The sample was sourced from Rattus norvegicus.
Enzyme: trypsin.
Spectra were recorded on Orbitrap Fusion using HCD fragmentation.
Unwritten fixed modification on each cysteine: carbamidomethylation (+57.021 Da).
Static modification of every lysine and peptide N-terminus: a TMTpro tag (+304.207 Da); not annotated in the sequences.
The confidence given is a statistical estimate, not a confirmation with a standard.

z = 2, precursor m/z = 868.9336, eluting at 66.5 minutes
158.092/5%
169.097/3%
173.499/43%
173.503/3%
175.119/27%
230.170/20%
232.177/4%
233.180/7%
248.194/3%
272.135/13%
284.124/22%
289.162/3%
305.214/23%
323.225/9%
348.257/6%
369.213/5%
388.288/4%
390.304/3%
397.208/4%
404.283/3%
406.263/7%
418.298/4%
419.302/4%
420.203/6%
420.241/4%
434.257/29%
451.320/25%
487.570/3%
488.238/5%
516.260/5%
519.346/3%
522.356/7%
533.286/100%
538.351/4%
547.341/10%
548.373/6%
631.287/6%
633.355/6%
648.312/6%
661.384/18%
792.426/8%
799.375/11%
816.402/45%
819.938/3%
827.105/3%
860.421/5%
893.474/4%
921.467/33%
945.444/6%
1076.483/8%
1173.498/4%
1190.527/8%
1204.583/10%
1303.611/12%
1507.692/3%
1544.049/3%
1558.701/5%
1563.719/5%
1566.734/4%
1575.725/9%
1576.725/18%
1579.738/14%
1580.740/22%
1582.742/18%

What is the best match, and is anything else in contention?
1. ELNMEPADLMNR | confident

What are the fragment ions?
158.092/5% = y1-NH3
169.097/3% = PA internal
173.499/43% = unknown
173.503/3% = unknown
175.119/27% = y1
230.170/20% = unknown
232.177/4% = unknown
233.180/7% = unknown
248.194/3% = unknown
272.135/13% = y2-NH3
284.124/22% = PAD internal
289.162/3% = y2
305.214/23% = intact tag
323.225/9% = unknown
348.257/6% = unknown
369.213/5% = unknown
388.288/4% = unknown
390.304/3% = unknown
397.208/4% = PADL internal
404.283/3% = unknown
406.263/7% = a1
418.298/4% = unknown
419.302/4% = unknown
420.203/6% = y3
420.241/4% = unknown
434.257/29% = b1
451.320/25% = unknown
487.570/3% = unknown
488.238/5% = unknown
516.260/5% = y4-NH3
519.346/3% = a2
522.356/7% = unknown
533.286/100% = y4
538.351/4% = unknown
547.341/10% = b2
548.373/6% = unknown
631.287/6% = y5-NH3
633.355/6% = unknown
648.312/6% = y5
661.384/18% = b3
792.426/8% = b4
799.375/11% = y7-NH3
816.402/45% = y7
819.938/3% = unknown
827.105/3% = unknown
860.421/5% = precursor-NH3²⁺
893.474/4% = a5
921.467/33% = b5
945.444/6% = y8
1076.483/8% = y9
1173.498/4% = y10-NH3
1190.527/8% = y10
1204.583/10% = b8
1303.611/12% = y11
1507.692/3% = unknown
1544.049/3% = unknown
1558.701/5% = unknown
1563.719/5% = unknown
1566.734/4% = unknown
1575.725/9% = unknown
1576.725/18% = unknown
1579.738/14% = unknown
1580.740/22% = unknown
1582.742/18% = unknown

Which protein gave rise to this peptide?
cGMP-specific 3',5'-cyclic phosphodiesterase (Pde5a, O54735), residues 754 to 765.

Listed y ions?
y1, y2, y3, y4, y5, y7, y8, y9, y10 and y11.